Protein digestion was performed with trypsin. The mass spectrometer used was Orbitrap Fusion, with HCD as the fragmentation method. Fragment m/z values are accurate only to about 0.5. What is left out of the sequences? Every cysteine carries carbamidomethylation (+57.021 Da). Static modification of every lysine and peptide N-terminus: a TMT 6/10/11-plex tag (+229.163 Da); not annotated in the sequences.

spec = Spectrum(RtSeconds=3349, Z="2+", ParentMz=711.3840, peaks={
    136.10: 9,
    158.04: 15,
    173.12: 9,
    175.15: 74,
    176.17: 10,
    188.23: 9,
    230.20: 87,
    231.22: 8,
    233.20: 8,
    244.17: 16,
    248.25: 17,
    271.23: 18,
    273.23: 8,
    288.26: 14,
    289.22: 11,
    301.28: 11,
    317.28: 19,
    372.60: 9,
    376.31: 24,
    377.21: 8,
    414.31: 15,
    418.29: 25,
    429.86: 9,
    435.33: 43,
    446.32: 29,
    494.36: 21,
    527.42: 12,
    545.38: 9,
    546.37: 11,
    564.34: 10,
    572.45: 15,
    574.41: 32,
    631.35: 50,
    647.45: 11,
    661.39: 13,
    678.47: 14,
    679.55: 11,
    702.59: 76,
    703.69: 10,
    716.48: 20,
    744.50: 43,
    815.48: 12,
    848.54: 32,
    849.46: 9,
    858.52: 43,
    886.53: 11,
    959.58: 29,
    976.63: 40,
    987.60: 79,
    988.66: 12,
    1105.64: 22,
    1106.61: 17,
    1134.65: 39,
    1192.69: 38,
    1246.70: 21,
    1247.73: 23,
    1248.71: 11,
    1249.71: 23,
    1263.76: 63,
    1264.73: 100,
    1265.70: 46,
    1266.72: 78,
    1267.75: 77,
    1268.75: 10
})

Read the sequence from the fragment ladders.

From precursor m/z 711.3840 and charge 2+, the neutral mass comes to 1420.753 Da.

y ladder (C-terminus first), start = water + proton (19.018):
y1 175.15: +156.13 = R
y2 288.26: +113.11 = L/I
y3 435.33: +147.07 = F
y4 564.34: +129.01 = E
y5 678.47: +114.13 = N
y7 848.54: +170.07 = tentatively A + V, or G + L/I, order unknown
y8 976.63: +128.09 = Q
y9 1105.64: +129.01 = E
Beyond the last y ion, up to the whole peptide (MH+): 316.12 = S with the terminal +229.16

b-ion ladder, read starting at the N-terminus, from a single proton (1.007):
b1 317.28: +316.27 = S with the terminal +229.16
b2 446.32: +129.04 = E
b3 574.41: +128.09 = Q
b4 631.35: +56.94 = G
b5 744.50: +113.15 = L/I
b6 858.52: +114.02 = N
b7 987.60: +129.08 = E
b8 1134.65: +147.05 = F
b9 1247.73: +113.08 = L/I
Step from the last b ion to MH+ less water: 156.02 = R

For the matched peptide, SEQGINEFLR, the calculated mass is 1420.751 Da. The mass differences alone cannot distinguish L from I.

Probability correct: 0.99
Labelled peaks: 175.15: y1, 271.23: y2-NH3, 288.26: y2, 317.28: b1, 418.29: a2 or y3-NH3, 435.33: y3, 446.32: b2, 546.37: a3 or y4-H2O, 564.34: y4, 574.41: b3, 631.35: b4, 661.39: y5-NH3, 678.47: y5, 702.59: p-H2O++, 716.48: a5, 744.50: b5, 848.54: y7, 849.46: y7 M+1, 858.52: b6, 959.58: y8-NH3 or a7, 976.63: y8, 987.60: b7, 988.66: b7 M+1, 1105.64: y9, 1106.61: y9 M+1, 1134.65: b8, 1247.73: b9, 1248.71: b9 M+1